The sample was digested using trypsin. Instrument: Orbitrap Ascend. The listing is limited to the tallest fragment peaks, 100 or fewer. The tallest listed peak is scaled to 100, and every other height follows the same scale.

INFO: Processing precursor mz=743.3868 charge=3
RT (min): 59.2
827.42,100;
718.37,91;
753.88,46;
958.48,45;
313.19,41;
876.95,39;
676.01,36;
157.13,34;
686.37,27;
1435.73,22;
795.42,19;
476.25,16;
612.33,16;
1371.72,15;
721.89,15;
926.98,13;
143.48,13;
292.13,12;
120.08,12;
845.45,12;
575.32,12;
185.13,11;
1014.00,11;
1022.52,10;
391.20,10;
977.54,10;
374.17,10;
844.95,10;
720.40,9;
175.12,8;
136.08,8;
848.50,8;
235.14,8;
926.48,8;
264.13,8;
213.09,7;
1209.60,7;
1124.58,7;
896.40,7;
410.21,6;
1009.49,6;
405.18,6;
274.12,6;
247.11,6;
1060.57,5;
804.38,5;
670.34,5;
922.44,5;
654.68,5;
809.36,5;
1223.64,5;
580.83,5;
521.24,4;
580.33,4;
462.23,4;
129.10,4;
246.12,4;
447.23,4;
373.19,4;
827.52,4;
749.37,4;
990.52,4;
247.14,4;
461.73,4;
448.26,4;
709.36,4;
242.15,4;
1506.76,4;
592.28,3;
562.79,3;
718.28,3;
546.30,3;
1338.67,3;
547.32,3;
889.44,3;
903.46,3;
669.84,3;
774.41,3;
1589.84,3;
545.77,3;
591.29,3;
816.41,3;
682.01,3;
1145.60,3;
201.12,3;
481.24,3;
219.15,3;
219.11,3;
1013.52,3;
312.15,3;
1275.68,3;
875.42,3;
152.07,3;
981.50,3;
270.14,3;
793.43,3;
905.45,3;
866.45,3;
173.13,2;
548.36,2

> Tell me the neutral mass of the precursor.
Evaluating 3 × (m/z − 1.00728) gives 2227.139 Da.

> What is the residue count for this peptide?
It contains 18 residues.

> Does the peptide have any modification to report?
Yes, modified as follows: oxidation on M11 and carbamidomethylation on D14.

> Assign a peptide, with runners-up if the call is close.
AIQYVFAPDVM[Oxidation]EKD[Carbamidomethyl]FLLR, probability 0.85

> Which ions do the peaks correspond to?
mz,ion
175.12,y(1)
548.36,y(4)
720.40,y(5)
848.50,y(6)
977.54,y(7)
1124.58,y(8)
562.79,y(8) 2+
1223.64,y(9)
612.33,y(9) 2+
1338.67,y(10)
669.84,y(10) 2+
1435.73,y(11)
718.37,y(11) 2+
1506.76,y(12)
753.88,y(12) 2+
827.42,y(13) 2+
876.95,y(14) 2+
958.48,y(15) 2+
1022.52,y(16) 2+
682.01,y(16) 3+
185.13,b(2)
313.19,b(3)
476.25,b(4)
575.32,b(5)
793.43,b(7)
1060.57,y(8)-CH4SO
1371.72,y(11)-CH4SO
686.37,y(11)-CH4SO 2+
709.36,y(11)-H2O 2+
721.89,y(12)-CH4SO 2+
795.42,y(13)-CH4SO 2+
844.95,y(14)-CH4SO 2+
926.48,y(15)-CH4SO 2+
990.52,y(16)-CH4SO 2+
1013.52,y(16)-H2O 2+
1014.00,y(16)-NH3 2+
157.13,a(2)
448.26,a(4)
213.09,internal PD
219.11,internal FA
219.15,internal VF-CO
242.15,internal IQ
247.14,internal VF
264.13,internal QY-CO
292.13,internal QY
312.15,internal PDV
391.20,internal QYV
410.21,internal YVF
481.24,internal YVFA
120.08,Imm-F
136.08,Imm-Y
845.45,y(14)-CH4SO 2+ iso1
926.98,y(15)-CH4SO 2+ iso1